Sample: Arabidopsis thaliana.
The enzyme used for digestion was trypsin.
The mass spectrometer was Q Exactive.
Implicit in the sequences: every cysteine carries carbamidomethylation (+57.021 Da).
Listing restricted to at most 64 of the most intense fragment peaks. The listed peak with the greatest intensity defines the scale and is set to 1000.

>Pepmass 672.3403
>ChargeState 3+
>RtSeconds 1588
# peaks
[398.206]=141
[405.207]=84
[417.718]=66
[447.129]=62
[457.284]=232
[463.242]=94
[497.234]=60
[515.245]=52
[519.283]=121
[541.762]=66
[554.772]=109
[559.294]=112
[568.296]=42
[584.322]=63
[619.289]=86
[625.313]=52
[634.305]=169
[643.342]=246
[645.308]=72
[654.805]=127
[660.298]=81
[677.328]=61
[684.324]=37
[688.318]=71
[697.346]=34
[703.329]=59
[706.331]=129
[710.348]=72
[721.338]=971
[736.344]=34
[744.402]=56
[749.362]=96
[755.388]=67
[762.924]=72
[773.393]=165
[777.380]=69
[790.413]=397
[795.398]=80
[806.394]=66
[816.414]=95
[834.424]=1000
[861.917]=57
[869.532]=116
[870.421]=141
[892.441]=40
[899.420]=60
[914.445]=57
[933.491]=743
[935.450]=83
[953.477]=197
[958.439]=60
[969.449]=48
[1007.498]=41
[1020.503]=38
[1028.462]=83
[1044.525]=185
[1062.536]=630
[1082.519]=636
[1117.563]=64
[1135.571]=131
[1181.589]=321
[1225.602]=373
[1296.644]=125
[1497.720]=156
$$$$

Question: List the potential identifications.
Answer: FKEISNAYEVLSDDEKK
Reliability: very strong, 99%

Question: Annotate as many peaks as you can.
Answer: 417.718 y7(2+), 519.283 y4, 541.762 b9(2+), 634.305 y5, 703.329 y6-H2O, 721.338 y6, 749.362 y13(2+), 773.393 b7-NH3, 790.413 b7, 806.394 b14(2+), 816.414 y7-H2O, 834.424 y7, 861.917 y15-NH3(2+), 870.421 y15(2+), 933.491 y8, 953.477 b8, 1044.525 y9-H2O, 1062.536 y9, 1082.519 b9, 1181.589 b10, 1225.602 y10, 1296.644 y11, 1497.720 y13